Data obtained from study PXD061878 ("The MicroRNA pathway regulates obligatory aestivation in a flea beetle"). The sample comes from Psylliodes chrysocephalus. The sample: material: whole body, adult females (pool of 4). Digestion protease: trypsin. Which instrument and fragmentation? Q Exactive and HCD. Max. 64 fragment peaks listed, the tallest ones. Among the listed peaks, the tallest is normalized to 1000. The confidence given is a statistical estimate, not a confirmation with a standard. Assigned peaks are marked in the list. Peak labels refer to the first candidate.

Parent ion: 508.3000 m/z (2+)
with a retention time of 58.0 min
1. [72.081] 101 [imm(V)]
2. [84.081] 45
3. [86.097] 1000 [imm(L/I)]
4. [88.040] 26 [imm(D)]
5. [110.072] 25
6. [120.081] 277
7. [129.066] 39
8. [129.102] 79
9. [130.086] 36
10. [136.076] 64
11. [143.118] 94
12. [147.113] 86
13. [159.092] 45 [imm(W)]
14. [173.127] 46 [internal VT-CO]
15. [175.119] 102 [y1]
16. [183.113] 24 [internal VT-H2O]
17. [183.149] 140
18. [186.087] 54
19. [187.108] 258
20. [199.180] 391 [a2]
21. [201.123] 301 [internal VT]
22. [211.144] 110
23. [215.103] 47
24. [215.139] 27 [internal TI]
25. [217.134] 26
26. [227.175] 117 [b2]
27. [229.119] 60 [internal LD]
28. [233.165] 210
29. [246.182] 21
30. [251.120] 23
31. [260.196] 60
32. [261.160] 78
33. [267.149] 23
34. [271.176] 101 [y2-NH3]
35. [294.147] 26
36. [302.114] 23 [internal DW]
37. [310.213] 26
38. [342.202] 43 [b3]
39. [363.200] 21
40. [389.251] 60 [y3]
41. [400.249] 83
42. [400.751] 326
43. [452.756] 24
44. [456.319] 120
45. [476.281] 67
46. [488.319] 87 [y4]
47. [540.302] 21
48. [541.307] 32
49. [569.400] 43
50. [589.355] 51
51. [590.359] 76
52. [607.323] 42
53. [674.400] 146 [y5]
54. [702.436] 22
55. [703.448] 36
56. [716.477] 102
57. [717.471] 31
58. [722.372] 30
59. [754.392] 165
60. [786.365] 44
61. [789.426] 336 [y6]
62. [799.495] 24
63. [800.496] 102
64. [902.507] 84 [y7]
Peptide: ILDWVTIR, confident, 99%
Modified residues: none; Molecular formula: C48H78N12O12; Theoretical neutral mass: 1014.5862 Da; Mass error: -0.8 ppm; Matched intensity: 49%; Protein's organism: Psylliodes chrysocephalus